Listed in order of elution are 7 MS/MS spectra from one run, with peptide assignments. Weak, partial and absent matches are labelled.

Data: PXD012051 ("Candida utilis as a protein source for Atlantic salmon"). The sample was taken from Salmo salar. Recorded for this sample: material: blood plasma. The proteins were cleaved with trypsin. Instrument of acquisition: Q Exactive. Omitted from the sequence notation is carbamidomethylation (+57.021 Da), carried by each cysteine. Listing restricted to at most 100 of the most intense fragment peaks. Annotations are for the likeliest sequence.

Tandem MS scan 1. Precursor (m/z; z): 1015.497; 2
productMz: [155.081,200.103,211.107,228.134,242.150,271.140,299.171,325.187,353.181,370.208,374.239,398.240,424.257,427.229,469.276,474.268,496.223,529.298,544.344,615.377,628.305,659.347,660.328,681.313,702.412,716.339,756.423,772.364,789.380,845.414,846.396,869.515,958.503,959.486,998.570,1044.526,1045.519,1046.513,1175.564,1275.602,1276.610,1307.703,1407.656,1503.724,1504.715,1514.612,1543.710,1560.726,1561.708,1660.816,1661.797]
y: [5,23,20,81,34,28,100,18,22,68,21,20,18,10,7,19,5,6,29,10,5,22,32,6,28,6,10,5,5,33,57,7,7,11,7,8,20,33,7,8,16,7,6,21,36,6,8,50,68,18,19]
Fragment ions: 155.081 -> int(GP) | 200.103 -> int(QA) | 211.107 -> b2-NH3+ | 228.134 -> b2+ | 242.150 -> int(AAV) | 271.140 -> int(QAA) | 299.171 -> b3+ | 325.187 -> int(AVGP) | 353.181 -> b4-NH3+ | 370.208 -> b4+ | 469.276 -> b5+ | 474.268 -> y5+ | 660.328 -> y7+ | 772.364 -> y16-H2O++ | 789.380 -> y8+ | 846.396 -> y9+ | 959.486 -> y10+ | 1046.513 -> y11+ | 1175.564 -> y12+ | 1276.610 -> y13+ | 1407.656 -> y14+ | 1504.715 -> y15+ | 1543.710 -> y16-H2O+ | 1561.708 -> y16+ | 1660.816 -> y17+
Interpretation: VQAAVGPMTESLGEGQ[+0.9840]GQAAK
Posterior probability: 90%

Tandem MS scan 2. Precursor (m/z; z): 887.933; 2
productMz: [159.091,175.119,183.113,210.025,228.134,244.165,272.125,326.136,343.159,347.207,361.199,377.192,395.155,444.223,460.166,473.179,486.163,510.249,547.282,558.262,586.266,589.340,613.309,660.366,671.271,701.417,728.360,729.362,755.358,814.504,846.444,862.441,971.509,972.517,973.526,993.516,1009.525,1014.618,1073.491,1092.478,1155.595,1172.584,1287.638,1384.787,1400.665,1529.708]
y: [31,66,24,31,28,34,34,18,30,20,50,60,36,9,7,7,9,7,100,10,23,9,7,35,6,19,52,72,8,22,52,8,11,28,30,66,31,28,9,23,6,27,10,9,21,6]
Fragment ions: no ion series assigned
Interpretation: unassigned

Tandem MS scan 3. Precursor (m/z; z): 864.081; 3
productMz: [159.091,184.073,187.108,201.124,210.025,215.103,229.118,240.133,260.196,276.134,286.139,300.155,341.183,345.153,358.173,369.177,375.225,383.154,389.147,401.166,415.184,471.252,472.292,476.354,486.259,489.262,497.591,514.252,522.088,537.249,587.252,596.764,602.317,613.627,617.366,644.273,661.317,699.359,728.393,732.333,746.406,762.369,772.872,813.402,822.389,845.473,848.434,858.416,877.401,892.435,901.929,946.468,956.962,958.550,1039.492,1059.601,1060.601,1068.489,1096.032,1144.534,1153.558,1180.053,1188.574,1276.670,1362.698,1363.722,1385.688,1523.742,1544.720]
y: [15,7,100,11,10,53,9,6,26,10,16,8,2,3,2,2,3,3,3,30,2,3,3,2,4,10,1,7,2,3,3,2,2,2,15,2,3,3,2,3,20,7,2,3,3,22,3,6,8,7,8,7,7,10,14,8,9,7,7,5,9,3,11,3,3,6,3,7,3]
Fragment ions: 187.108 -> a2+ | 201.124 -> int(DL-CO) | 215.103 -> b2+ | 229.118 -> int(DL) | 260.196 -> y2+ | 276.134 -> int(FQ) | 286.139 -> b3+ | 300.155 -> int(ADL) | 358.173 -> int(KND) | 375.225 -> y3+ | 383.154 -> b4-H2O+ | 401.166 -> b4+ | 471.252 -> y4-H2O+ | 486.259 -> a5+ | 489.262 -> y4+ | 514.252 -> b5+ | 617.366 -> y5+ | 661.317 -> b6+ | 728.393 -> y6-H2O+ | 746.406 -> y6+ | 772.872 -> y13++ | 813.402 -> y14-H2O++ | 822.389 -> y14++ | 845.473 -> y7+ | 858.416 -> prec-NH3+++ | 892.435 -> y16-H2O++ | 956.962 -> y17-NH3++ | 958.550 -> y8+ | 1059.601 -> y9+ | 1060.601 -> y9+ iso1 | 1144.534 -> y20-NH3++ | 1180.053 -> y21-NH3++ | 1188.574 -> y21++ | 1544.720 -> y13+
Interpretation: DVADLFQSAVCSSETLVEKNDLK, carrying a sodium ion in place of a proton (+21.982 Da) at an undetermined site
Posterior probability: 90%

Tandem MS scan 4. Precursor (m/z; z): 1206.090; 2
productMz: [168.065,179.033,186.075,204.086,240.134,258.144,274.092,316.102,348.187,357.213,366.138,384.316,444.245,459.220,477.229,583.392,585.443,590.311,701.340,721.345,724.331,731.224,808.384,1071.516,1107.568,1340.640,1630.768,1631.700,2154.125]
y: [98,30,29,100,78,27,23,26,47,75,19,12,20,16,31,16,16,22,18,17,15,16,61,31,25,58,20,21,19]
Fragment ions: 240.134 -> b2-H2O+ | 258.144 -> b2+ | 348.187 -> y3+ | 357.213 -> b3+ | 444.245 -> b4+ | 459.220 -> y4-H2O+ | 477.229 -> y4+ | 590.311 -> y5+ | 701.340 -> b6+ | 721.345 -> y6+ | 808.384 -> y7+ | 1071.516 -> b9+ | 1340.640 -> y11+
Interpretation: [+43.0058]-TIVSQEEQIYQLQSMLESNK
Posterior probability: 90%

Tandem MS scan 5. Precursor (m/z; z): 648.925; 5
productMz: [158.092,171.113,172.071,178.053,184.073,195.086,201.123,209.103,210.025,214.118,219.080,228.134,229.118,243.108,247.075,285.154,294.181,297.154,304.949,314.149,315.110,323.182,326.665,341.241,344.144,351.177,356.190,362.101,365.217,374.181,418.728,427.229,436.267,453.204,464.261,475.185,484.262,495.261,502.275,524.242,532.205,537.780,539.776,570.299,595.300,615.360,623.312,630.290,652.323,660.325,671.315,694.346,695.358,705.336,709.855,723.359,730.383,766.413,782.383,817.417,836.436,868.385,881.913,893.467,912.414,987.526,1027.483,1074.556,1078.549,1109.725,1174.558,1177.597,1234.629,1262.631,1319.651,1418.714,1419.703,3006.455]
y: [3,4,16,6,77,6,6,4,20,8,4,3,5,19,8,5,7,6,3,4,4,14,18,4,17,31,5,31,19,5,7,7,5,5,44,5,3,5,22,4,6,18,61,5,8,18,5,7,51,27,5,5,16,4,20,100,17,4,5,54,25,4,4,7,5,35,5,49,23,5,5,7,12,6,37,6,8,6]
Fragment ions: 171.113 -> int(IG) | 172.071 -> int(GN) | 195.086 -> b2+ | 201.123 -> int(LS) | 209.103 -> int(HA) | 214.118 -> int(GGV) | 219.080 -> int(MS) | 228.134 -> int(AVG) | 229.118 -> int(DL) | 243.108 -> int(GNA) | 247.075 -> int(MD) | 285.154 -> int(IGN) | 294.181 -> y2+ | 323.182 -> a4+ | 326.665 -> b7++ | 344.144 -> int(DDL) | 351.177 -> b4+ | 356.190 -> int(AIGN) | 362.101 -> int(MDD) | 365.217 -> y3+ | 418.728 -> b9++ | 436.267 -> a5+ | 464.261 -> b5+ | 475.185 -> int(LMDD) | 484.262 -> y4-H2O+ | 502.275 -> y4+ | 537.780 -> y10++ | 539.776 -> b12++ | 595.300 -> b6+ | 615.360 -> y5+ | 652.323 -> b7+ | 660.325 -> y13++ | 709.855 -> y14++ | 723.359 -> b8+ | 730.383 -> y6+ | 817.417 -> y7+ | 836.436 -> b9+ | 893.467 -> b10+ | 987.526 -> y9+ | 1074.556 -> y10+ | 1078.549 -> b12+ | 1177.597 -> b13+ | 1234.629 -> b14+ | 1262.631 -> y12+ | 1319.651 -> y13+ | 1418.714 -> y14+
Interpretation: HGGVIMGAIGNAVGLMDDLVGGMSGLSDLHAFK as its M+1 isotope
Posterior probability: 99%

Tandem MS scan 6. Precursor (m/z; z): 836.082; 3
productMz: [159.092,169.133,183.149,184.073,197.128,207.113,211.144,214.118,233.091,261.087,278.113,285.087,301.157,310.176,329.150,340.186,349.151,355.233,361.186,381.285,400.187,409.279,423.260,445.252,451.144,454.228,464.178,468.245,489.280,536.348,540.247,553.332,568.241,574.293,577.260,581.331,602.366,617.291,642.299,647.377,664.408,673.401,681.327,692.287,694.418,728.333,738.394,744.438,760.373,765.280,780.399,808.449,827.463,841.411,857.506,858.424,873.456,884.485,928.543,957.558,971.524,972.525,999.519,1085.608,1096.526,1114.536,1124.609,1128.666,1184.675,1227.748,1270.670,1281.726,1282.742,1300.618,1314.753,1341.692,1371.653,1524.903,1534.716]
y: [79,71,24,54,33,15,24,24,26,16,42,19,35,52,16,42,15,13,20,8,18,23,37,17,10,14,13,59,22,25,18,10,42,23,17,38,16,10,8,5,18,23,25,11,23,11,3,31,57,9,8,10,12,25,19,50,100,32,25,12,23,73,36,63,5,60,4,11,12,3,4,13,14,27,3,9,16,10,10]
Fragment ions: 159.092 -> imm(W) | 261.087 -> b2-NH3+ | 278.113 -> b2+ | 310.176 -> y2+ | 340.186 -> int(PLE) | 349.151 -> int(GYQ) | 355.233 -> int(QLI) | 423.260 -> y3+ | 451.144 -> int(DDGY) | 454.228 -> int(NPLE) | 464.178 -> int(DGYQ) | 468.245 -> int(PLEQ) | 536.348 -> y4+ | 581.331 -> int(PLEQL) | 617.291 -> b5+ | 642.299 -> y10-NH3++ | 647.377 -> y5-NH3+ | 664.408 -> y5+ | 827.463 -> y6+ | 841.411 -> b7-NH3+ | 884.485 -> y7+ | 971.524 -> b8+ | 972.525 -> b8+ iso1 | 999.519 -> y8+ | 1096.526 -> y9-H2O+ | 1114.536 -> y9+ | 1300.618 -> y10+ | 1371.653 -> y11+ | 1534.716 -> y12+
Interpretation: YNPLEQLIYAWDDGYQILYK as its M+1 isotope
Posterior probability: 99%

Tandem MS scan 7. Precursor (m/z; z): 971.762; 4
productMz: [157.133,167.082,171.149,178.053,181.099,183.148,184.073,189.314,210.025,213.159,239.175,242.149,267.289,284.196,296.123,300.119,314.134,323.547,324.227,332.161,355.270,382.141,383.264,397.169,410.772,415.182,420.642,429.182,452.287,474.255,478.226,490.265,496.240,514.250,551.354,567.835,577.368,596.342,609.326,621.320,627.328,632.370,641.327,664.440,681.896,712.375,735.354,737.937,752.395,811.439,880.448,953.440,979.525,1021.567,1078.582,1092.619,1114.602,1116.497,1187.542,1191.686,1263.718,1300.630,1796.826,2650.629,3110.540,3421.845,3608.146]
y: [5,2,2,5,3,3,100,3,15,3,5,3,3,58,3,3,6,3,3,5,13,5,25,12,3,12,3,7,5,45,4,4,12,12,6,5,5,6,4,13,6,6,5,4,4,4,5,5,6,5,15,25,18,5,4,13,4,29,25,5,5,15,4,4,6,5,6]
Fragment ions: 157.133 -> a2+ | 284.196 -> b3+ | 296.123 -> int(PSE-H2O) | 314.134 -> int(PSE) | 324.227 -> int(PLL) | 332.161 -> int(SML) | 355.270 -> a4+ | 382.141 -> int(YSM) | 383.264 -> b4+ | 415.182 -> int(PSET) | 429.182 -> int(PEMA) | 452.287 -> int(PLLQ) | 474.255 -> y4+ | 514.250 -> int(PSETV) | 551.354 -> int(PLLQV) | 621.320 -> y5+ | 664.440 -> int(PLLQVL) | 735.354 -> y6+ | 811.439 -> b8+ | 953.440 -> y8+ | 1021.567 -> b10+ | 1116.497 -> y9+ | 1187.542 -> y10+ | 1300.630 -> y11+ | 1796.826 -> y16-NH3+
Interpretation: LAVVPEMAPLLQVLVYSMLPSETVIAYSMNFPTEK as its M+3 isotope
Posterior probability: 85%